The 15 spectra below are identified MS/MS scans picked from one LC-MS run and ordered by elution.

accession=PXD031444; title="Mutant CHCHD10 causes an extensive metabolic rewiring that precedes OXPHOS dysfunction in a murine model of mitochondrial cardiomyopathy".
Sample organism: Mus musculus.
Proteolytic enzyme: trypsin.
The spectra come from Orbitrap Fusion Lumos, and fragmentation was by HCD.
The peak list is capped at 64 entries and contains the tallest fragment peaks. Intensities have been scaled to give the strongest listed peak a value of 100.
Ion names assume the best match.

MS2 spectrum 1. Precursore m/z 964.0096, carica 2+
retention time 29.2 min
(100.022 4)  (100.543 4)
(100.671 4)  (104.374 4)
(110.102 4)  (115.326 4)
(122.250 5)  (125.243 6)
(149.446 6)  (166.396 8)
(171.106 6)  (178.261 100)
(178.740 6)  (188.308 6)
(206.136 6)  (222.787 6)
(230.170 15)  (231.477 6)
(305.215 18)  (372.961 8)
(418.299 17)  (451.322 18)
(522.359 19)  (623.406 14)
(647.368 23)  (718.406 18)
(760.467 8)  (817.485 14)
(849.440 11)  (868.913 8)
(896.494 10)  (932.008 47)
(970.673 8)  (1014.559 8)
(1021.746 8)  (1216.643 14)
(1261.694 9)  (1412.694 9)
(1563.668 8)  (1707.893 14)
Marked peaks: 932.008 is precursor-CH4SO++, 647.368 is b3, 522.359 is y2, 718.406 is b4, 451.322 is y1, 305.215 is whole tag, 418.299 is b1, 817.485 is y5, 623.406 is y3, 1216.643 is y9-CH4SO, 849.440 is b5, 1412.694 is b11-CH4SO, 760.467 is y4
Hits:
* (+304.21)-INDAMNM(+15.99)GHTAK(+304.21) (confidence 85%)
* (+304.21)-INDAM(+15.99)NMGHTAK(+304.21) (confidence 10%)
The doubt is over which residue is modified.
Modifications: a TMTpro tag on the N-terminus, oxidation on M7 and a TMTpro tag on K12
Chemical formula: C68[13C]14H137N19[15N]4O25S2

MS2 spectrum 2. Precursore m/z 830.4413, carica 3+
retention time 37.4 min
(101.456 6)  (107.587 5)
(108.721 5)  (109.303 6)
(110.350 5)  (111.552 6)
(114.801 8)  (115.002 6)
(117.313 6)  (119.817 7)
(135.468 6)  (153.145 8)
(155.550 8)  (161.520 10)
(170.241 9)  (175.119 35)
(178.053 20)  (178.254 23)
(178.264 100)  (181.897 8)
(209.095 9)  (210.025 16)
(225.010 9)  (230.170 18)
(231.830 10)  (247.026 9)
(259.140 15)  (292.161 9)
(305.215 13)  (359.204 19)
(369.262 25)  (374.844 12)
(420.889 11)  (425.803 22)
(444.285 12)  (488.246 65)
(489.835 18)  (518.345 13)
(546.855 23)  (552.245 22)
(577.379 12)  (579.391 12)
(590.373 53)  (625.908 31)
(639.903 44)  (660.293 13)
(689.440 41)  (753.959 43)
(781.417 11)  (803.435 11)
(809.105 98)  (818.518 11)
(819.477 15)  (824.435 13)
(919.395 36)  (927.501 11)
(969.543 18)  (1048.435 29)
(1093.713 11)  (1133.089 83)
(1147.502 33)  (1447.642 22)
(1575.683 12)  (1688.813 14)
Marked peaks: 809.105 is precursor-CH4SO+++, 488.246 is y4-CH4SO, 590.373 is b6++, 639.903 is b7++, 753.959 is b9++, 689.440 is b8++, 919.395 is y8-CH4SO, 175.119 is y1, 1147.502 is y10-CH4SO, 1048.435 is y9-CH4SO, 369.262 is b1++, 546.855 is b5++, 552.245 is y4, 1447.642 is y14-CH4SO, 425.803 is b2++, 359.204 is y3-CH4SO, 489.835 is b3++, 969.543 is b13++, 259.140 is y2-NH3, 819.477 is b10++, 824.435 is precursor-H2O+++, 660.293 is y6-CH4SO, 305.215 is whole tag, 518.345 is b4++
Hits:
* (+304.21)-K(+304.21)IQGGSVVEMQGDEM(+15.99)TR (confidence 99%)
Modifications: a TMTpro tag on the N-terminus, a TMTpro tag on K1 and oxidation on M15
Chemical formula: C91[13C]14H179N25[15N]4O35S2

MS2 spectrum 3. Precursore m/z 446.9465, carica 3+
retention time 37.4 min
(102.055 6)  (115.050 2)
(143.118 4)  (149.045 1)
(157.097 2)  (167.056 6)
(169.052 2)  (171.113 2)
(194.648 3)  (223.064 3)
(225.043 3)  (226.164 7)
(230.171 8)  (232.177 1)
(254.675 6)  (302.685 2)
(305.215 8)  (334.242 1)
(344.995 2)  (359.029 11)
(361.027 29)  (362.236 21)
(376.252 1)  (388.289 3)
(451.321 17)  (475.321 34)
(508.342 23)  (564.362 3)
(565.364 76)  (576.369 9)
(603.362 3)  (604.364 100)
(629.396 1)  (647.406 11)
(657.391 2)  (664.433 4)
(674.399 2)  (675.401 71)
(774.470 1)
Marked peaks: 604.364 is b3, 565.364 is y3, 675.401 is b4, 475.321 is b2, 508.342 is y2, 362.236 is b1, 451.321 is y1, 647.406 is y4-NH3, 576.369 is a3, 305.215 is whole tag, 226.164 is y1++, 102.055 is imm(E), 254.675 is y2++, 143.118 is internal-AV-CO, 664.433 is y4, 115.050 is internal-GG, 657.391 is b4-H2O, 157.097 is internal-VG, 171.113 is internal-AV, 774.470 is b5, 334.242 is a1
Hits:
* (+304.21)-GIEAVGGK(+304.21) (confidence 99%)
Modifications: a TMTpro tag on the N-terminus and a TMTpro tag on K8
Chemical formula: C47[13C]14H105N11[15N]4O17

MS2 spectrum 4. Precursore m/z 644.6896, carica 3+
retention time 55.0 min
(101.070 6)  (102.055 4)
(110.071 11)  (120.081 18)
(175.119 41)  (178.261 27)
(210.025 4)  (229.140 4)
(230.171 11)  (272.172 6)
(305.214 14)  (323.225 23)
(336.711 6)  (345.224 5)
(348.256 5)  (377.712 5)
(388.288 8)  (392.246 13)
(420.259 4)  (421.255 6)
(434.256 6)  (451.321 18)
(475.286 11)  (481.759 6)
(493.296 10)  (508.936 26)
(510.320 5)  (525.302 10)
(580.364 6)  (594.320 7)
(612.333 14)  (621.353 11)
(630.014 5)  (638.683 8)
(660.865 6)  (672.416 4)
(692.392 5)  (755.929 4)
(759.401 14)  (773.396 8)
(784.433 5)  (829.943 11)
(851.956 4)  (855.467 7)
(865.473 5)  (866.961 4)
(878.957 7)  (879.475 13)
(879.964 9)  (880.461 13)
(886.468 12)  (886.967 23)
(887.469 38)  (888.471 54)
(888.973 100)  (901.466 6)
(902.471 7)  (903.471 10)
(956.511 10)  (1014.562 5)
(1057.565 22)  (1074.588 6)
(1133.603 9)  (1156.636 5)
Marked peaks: 175.119 is y1, 1057.565 is y9-NH3, 120.081 is imm(F), 759.401 is b4, 612.333 is b3, 305.214 is whole tag, 879.475 is b13++, 829.943 is b12++, 956.511 is y8-NH3, 525.302 is b2, 638.683 is precursor-H2O+++, 773.396 is b11++, 594.320 is b3-H2O, 855.467 is y7-NH3, 336.711 is y5++, 660.865 is y11++, 1074.588 is y9, 784.433 is y6-NH3, 1156.636 is y10-NH3, 672.416 is y5, 102.055 is imm(E)
Hits:
* (+304.21)-GYSFVTTAEREIVR (confidence 99%)
Modifications: a TMTpro tag on the N-terminus
Chemical formula: C80[13C]7H139N21[15N]2O26

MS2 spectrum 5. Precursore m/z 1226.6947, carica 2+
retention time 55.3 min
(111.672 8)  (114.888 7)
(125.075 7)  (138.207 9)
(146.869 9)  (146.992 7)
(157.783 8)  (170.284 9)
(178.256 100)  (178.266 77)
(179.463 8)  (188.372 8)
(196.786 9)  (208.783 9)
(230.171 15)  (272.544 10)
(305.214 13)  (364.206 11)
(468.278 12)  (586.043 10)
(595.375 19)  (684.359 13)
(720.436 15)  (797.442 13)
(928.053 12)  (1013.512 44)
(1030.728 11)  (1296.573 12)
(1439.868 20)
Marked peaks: 1013.512 is b6, 1439.868 is y8, 595.375 is y3, 720.436 is y8++, 797.442 is b4, 305.214 is whole tag, 684.359 is b3, 468.278 is b1
Hits:
* (+304.21)-YESLTDPSK(+304.21)LDSGK(+304.21) (confidence 90%)
Modifications: a TMTpro tag on the N-terminus, a TMTpro tag on K9 and a TMTpro tag on K14
Chemical formula: C90[13C]21H181N19[15N]6O35

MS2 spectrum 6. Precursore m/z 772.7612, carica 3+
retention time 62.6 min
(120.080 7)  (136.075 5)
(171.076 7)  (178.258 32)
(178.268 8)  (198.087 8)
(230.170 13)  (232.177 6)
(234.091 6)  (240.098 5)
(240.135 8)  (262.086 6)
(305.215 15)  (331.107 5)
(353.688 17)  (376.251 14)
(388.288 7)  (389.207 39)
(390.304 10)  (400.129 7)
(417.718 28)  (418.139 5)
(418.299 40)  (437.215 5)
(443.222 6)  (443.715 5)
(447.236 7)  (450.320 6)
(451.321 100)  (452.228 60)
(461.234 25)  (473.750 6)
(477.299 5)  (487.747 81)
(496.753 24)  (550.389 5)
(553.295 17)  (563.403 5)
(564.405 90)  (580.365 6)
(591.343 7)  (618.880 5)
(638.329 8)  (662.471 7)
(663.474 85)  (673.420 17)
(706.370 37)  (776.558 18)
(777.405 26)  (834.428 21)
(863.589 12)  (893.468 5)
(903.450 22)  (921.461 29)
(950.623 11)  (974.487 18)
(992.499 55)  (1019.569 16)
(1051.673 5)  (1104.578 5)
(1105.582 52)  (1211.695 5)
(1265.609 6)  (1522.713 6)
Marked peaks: 451.321 is y1, 564.405 is y2, 663.474 is y3, 992.499 is b8, 1105.582 is b9, 706.370 is b4, 921.461 is b7, 777.405 is b5, 903.450 is b7-H2O, 834.428 is b6, 974.487 is b8-H2O, 776.558 is y4, 305.215 is whole tag, 376.251 is b1, 863.589 is y5, 950.623 is y6, 591.343 is b3, 262.086 is internal-C(+57.02)T, 1522.713 is b13-H2O, 1265.609 is b10, 234.091 is internal-C(+57.02)T-CO, 893.468 is a7, 477.299 is b2, 1051.673 is y7, 1211.695 is y8
Hits:
* (+304.21)-ATNDAGSALC(+57.02)TSSIVIK(+304.21) (confidence 99%)
Modifications: a TMTpro tag on the N-terminus, carbamidomethylation on C10 and a TMTpro tag on K17
Chemical formula: C86[13C]14H172N22[15N]4O33S

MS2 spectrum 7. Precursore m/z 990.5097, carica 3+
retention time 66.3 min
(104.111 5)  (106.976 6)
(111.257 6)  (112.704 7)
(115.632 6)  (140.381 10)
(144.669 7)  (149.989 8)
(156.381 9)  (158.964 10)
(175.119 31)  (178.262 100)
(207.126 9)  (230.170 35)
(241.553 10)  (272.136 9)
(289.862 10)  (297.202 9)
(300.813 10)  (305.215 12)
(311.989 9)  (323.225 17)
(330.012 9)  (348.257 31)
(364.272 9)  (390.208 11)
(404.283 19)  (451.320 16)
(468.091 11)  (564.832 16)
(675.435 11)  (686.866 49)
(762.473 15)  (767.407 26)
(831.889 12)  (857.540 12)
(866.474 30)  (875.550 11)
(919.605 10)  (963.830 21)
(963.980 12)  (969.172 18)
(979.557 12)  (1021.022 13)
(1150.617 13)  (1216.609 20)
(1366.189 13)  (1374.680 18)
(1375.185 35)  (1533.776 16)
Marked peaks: 686.866 is b6++, 175.119 is y1, 866.474 is y7, 767.407 is y6, 969.172 is precursor-CH4SO+++, 1533.776 is y13-CH4SO, 564.832 is b4++, 1150.617 is y10, 305.215 is whole tag, 979.557 is y8, 390.208 is y3, 272.136 is y2-NH3
Hits:
* (+304.21)-EFK(+304.21)DEDWNM(+15.99)GNIVYTLTNR (confidence 90%)
Modifications: a TMTpro tag on the N-terminus, a TMTpro tag on K3 and oxidation on M9
Chemical formula: C119[13C]14H203N29[15N]4O41S

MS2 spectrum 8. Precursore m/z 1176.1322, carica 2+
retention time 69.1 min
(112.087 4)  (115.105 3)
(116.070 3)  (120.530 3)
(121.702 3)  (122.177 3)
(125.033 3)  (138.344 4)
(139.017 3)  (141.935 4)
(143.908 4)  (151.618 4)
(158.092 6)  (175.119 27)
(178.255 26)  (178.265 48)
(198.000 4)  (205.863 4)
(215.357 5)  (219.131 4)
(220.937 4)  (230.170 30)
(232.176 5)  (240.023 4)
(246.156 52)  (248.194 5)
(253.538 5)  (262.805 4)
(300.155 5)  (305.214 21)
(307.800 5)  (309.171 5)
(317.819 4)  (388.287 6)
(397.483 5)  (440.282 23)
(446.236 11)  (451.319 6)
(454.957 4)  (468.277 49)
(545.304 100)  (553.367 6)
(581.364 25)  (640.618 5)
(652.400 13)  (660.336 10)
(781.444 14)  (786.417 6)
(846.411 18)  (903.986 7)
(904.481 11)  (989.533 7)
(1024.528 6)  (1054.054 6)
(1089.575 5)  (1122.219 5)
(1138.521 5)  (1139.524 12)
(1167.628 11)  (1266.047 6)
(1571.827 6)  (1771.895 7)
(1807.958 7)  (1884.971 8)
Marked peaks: 545.304 is y5, 246.156 is y2, 468.277 is b1, 175.119 is y1, 581.364 is b2, 440.282 is a1, 305.214 is whole tag, 846.411 is y7, 781.444 is b4, 652.400 is b3, 446.236 is y4, 1167.628 is precursor-NH3++, 904.481 is b9++ isotope, 660.336 is y6, 903.986 is b9++, 553.367 is a2, 158.092 is y1-NH3, 300.155 is internal-VAE, 1138.521 is y9, 112.087 is imm(R-NH3)
Hits:
* (+304.21)-YLAEK(+304.21)YEWDVAEAR (confidence 99%)
Modifications: a TMTpro tag on the N-terminus and a TMTpro tag on K5
Chemical formula: C96[13C]14H165N21[15N]4O31

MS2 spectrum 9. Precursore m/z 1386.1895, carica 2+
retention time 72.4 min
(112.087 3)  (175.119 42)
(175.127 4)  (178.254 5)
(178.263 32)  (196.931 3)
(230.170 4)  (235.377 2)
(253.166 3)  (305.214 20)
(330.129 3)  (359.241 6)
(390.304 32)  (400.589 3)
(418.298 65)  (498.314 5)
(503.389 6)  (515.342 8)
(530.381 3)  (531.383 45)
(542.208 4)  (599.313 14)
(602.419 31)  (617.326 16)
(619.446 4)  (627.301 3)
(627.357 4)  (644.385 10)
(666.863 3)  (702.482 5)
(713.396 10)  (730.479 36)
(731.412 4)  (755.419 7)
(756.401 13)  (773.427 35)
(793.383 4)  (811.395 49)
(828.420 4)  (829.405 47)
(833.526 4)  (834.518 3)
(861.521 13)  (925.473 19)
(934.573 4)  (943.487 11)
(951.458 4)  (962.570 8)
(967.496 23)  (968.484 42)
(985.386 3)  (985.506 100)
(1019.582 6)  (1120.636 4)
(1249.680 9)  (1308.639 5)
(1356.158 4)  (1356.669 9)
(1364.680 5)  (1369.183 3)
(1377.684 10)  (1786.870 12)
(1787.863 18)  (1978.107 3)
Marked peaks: 985.506 is y8, 418.298 is b1, 531.383 is b2, 175.119 is y1, 968.484 is y8-NH3, 730.479 is b4, 773.427 is y6, 390.304 is a1, 602.419 is b3, 967.496 is y8-H2O, 305.214 is whole tag, 1787.863 is b13 isotope, 756.401 is y6-NH3, 861.521 is b5, 1786.870 is b13, 1377.684 is precursor-NH3++, 644.385 is y5, 1249.680 is b9, 962.570 is b6, 515.342 is y4, 755.419 is y6-H2O, 503.389 is a2, 1019.582 is b7, 702.482 is a4, 498.314 is y4-NH3, 627.357 is y5-NH3, 542.208 is internal-PDEEA, 833.526 is a5, 1120.636 is b8, 934.573 is a6, 330.129 is internal-EEA, 112.087 is imm(R-NH3)
Hits:
* (+304.21)-ILAQMTGTEYMQDPDEEALRR (confidence 99%)
Modifications: a TMTpro tag on the N-terminus
Chemical formula: C111[13C]7H192N30[15N]2O40S2

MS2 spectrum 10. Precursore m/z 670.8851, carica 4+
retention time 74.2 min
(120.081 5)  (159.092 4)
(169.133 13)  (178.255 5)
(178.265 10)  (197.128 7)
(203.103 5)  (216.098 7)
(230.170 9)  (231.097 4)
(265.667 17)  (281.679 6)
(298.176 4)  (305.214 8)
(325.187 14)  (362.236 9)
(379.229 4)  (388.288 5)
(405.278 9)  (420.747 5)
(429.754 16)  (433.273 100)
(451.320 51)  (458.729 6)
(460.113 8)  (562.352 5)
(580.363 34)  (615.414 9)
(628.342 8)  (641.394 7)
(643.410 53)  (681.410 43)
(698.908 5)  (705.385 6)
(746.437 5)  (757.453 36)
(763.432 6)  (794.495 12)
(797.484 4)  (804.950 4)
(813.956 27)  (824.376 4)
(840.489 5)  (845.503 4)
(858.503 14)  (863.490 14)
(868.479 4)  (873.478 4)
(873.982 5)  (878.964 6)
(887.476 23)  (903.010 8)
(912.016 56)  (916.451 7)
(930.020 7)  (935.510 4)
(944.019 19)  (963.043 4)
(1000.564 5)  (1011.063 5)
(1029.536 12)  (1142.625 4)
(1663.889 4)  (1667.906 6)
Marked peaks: 433.273 is b2, 912.016 is y13++, 643.410 is b4, 451.320 is y1, 681.410 is y3, 757.453 is b5, 580.363 is y2, 813.956 is y11++, 887.476 is b14++, 944.019 is b15++, 325.187 is internal-PLN, 858.503 is b6, 863.490 is y12++, 169.133 is internal-PV-CO, 794.495 is y4, 615.414 is a4, 362.236 is b1, 405.278 is a2, 903.010 is y13-H2O++, 305.214 is whole tag, 197.128 is internal-PV, 216.098 is internal-NT, 641.394 is y8++, 878.964 is b14-NH3++, 281.679 is y2-H2O++, 763.432 is y10++, 840.489 is b6-H2O, 562.352 is y2-H2O, 698.908 is y9++, 1000.564 is b16++, 120.081 is imm(F), 203.103 is internal-TE-CO, 804.950 is y11-H2O++, 231.097 is internal-TE, 935.510 is b15-NH3++, 298.176 is internal-TPV
Hits:
* (+304.21)-GAPLNTPVTEDRFAILTEK(+304.21) (confidence 99%)
Modifications: a TMTpro tag on the N-terminus and a TMTpro tag on K19
Chemical formula: C108[13C]14H200N26[15N]4O36

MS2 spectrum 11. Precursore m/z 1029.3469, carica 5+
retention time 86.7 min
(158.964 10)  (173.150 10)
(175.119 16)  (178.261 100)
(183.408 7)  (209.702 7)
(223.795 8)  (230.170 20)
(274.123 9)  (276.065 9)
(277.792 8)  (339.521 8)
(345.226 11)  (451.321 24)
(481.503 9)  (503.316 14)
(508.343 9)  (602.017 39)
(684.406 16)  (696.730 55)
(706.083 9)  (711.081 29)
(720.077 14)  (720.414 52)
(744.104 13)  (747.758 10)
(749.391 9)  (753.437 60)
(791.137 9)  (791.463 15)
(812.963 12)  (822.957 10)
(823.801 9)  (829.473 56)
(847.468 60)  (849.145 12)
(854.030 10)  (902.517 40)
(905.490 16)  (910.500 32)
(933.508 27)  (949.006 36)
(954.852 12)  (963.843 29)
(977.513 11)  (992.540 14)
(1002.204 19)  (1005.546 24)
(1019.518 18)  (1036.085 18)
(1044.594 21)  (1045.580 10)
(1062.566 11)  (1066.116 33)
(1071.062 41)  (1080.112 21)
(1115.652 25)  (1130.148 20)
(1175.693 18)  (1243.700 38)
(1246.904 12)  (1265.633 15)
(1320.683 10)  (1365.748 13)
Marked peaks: 847.468 is y7, 753.437 is b16+++, 829.473 is b18+++, 696.730 is b14+++, 720.414 is b15+++, 1071.062 is y17++, 902.517 is b11++, 602.017 is b11+++, 1243.700 is b18++, 949.006 is y15++, 910.500 is b21+++, 963.843 is b22+++, 1005.546 is y16++, 1044.594 is b14++, 1080.112 is b15++, 1036.085 is b14-NH3++, 1019.518 is y9, 905.490 is y14++, 175.119 is y1, 684.406 is y6, 345.226 is y3, 1062.566 is y17-NH3++, 791.137 is b17+++, 274.123 is internal-C(+57.02)I, 276.065 is internal-DC(+57.02)
Hits:
* (+304.21)-K(+304.21)PRPTRAEGSDVANAVLDGADC(+57.02)IMLSGETAK(+304.21)GDYPLEAVR (confidence 90%)
Modifications: a TMTpro tag on the N-terminus, a TMTpro tag on K1, carbamidomethylation on C22 and a TMTpro tag on K31
Chemical formula: C202[13C]21H368N56[15N]6O71S2

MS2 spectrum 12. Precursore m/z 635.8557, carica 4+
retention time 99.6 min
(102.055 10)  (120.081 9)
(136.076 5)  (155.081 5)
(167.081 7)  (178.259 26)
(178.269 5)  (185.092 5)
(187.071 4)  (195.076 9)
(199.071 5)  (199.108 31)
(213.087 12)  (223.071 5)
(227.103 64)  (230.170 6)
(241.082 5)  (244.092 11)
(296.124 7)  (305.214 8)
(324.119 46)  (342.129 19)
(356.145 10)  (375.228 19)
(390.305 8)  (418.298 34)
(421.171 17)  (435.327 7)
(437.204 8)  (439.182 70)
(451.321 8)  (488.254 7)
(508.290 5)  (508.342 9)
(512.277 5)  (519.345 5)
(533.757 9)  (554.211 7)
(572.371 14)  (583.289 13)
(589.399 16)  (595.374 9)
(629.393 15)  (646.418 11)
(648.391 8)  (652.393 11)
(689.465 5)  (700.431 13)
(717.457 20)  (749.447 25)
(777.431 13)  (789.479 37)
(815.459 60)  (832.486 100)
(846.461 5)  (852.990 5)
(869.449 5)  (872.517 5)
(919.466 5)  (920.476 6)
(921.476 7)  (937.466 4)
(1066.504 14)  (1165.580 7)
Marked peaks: 749.447 is y5, 375.228 is y5++, 1066.504 is b6, 777.431 is b4, 652.393 is y4, 102.055 is imm(E), 595.374 is y3, 508.342 is y2, 451.321 is y1, 305.214 is whole tag, 648.391 is b3, 1165.580 is b7, 519.345 is b2, 937.466 is b5
Hits:
* (+304.21)-TIEEC(+57.02)EVILMVGLPGSGK(+304.21) (confidence 90%)
Modifications: a TMTpro tag on the N-terminus, carbamidomethylation on C5 and a TMTpro tag on K18
Chemical formula: C99[13C]14H192N22[15N]4O34S2

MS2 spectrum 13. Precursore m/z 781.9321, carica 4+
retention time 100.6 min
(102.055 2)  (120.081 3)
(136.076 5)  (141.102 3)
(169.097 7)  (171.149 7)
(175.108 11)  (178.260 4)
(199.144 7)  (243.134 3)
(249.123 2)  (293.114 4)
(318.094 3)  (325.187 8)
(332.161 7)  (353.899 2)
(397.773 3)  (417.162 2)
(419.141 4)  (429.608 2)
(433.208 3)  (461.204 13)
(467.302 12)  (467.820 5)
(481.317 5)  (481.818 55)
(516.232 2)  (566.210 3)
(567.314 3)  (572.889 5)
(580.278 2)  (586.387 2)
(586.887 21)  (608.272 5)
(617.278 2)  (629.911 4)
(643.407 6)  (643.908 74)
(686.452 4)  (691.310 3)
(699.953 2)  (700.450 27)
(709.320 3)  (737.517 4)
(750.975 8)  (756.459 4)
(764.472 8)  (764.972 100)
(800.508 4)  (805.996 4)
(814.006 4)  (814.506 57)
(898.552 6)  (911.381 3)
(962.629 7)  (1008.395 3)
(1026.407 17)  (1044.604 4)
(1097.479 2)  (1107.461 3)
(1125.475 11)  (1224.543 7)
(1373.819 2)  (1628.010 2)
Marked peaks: 764.972 is b9++, 643.908 is b7++, 814.506 is b10++, 481.818 is b4++, 700.450 is b8++, 586.887 is b6++, 461.204 is internal-PAYE, 175.108 is y2, 325.187 is internal-PLN, 169.097 is internal-PA, 199.144 is internal-VV, 962.629 is b4, 171.149 is internal-VV-CO, 332.161 is internal-PAY, 898.552 is b12++, 608.272 is internal-PAYEF, 136.076 is imm(Y), 737.517 is b1, 1044.604 is b14++, 756.459 is b9-NH3++, 419.141 is internal-TSDD, 805.996 is b10-NH3++, 293.114 is internal-YE, 120.081 is imm(F), 709.320 is internal-PAYEFT, 318.094 is internal-SDD, 567.314 is internal-PLNLE, 243.134 is internal-LE, 141.102 is internal-PA-CO, 397.773 is b2++, 102.055 is imm(E), 417.162 is internal-SDDV, 1628.010 is b10, 249.123 is internal-FT
Hits:
* (+304.21)-K(+304.21)GPAPLNLEVPAYEFTSDDVVVVG (confidence 90%)
Modifications: a TMTpro tag on the N-terminus and a TMTpro tag on K1
Chemical formula: C131[13C]14H228N28[15N]4O43

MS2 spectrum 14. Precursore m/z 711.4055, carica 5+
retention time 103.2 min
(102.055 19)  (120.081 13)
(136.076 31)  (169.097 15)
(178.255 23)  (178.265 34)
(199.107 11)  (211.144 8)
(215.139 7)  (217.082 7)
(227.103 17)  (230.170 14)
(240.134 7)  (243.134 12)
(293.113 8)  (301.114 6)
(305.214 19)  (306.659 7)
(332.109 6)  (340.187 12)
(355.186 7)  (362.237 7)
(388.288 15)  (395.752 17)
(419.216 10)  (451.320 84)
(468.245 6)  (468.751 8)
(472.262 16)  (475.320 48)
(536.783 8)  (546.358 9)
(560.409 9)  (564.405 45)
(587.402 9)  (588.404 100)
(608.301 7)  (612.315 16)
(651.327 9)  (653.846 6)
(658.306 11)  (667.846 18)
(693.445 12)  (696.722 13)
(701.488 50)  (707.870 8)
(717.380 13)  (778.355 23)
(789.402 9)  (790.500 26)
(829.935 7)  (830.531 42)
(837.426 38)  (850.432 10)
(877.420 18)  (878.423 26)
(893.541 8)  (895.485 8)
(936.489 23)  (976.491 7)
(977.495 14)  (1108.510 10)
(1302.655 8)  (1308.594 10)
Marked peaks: 588.404 is b3, 451.320 is y1, 701.488 is b4, 475.320 is b2, 564.405 is y2, 830.531 is b5, 136.076 is imm(Y), 790.500 is y4, 305.214 is whole tag, 102.055 is imm(E), 395.752 is y4++, 227.103 is internal-EP, 169.097 is internal-PA, 243.134 is internal-IE, 693.445 is y3, 340.187 is internal-IEP, 199.107 is internal-EP-CO, 560.409 is a3, 362.237 is b1, 240.134 is internal-PAA, 215.139 is internal-IE-CO
Hits:
* (+304.21)-GLLIEPAANSYLLAERDLYLENPEIK(+304.21) (confidence 90%)
Modifications: a TMTpro tag on the N-terminus and a TMTpro tag on K26
Chemical formula: C150[13C]14H264N34[15N]4O48

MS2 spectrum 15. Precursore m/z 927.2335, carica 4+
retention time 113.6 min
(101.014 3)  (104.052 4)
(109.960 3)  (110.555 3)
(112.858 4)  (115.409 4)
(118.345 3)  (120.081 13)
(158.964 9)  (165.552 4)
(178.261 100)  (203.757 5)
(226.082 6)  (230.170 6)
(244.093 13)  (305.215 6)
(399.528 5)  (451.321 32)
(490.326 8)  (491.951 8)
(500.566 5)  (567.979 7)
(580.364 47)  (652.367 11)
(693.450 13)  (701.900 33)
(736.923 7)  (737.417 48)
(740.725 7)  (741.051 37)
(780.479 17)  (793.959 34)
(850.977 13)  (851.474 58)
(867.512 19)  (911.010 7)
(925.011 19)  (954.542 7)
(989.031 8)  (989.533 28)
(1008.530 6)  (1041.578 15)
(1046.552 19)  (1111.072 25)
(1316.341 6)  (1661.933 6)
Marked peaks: 580.364 is y2, 451.321 is y1, 867.512 is y5, 780.479 is y4, 1041.578 is y7, 850.977 is b9++, 693.450 is y3, 120.081 is imm(F), 989.031 is b11++, 490.326 is b3++, 954.542 is y6, 736.923 is b7++, 305.215 is whole tag, 104.052 is imm(M)
Hits:
* (+304.21)-EK(+304.21)LC(+57.02)YVALDFENEMATAASSSSLEK(+304.21) (confidence 90%)
Modifications: a TMTpro tag on the N-terminus, a TMTpro tag on K2, carbamidomethylation on C4 and a TMTpro tag on K25
Chemical formula: C143[13C]21H264N32[15N]6O53S2